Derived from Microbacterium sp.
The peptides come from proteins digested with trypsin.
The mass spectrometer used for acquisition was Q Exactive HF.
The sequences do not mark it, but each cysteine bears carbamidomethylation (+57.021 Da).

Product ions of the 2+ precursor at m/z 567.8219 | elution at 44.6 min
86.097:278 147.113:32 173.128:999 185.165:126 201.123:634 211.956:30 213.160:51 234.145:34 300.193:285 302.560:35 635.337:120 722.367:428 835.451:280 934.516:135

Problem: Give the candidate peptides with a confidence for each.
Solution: SIVISGGSSLSK (confidence 99%)

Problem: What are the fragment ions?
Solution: 86.097 immonium L/I, 147.113 y1, 173.128 a2, 185.165 int. IV-CO, 201.123 b2, 213.160 int. IV, 234.145 y2, 300.193 b3, 635.337 y7, 722.367 y8, 835.451 y9, 934.516 y10

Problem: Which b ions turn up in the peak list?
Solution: b2 and b3.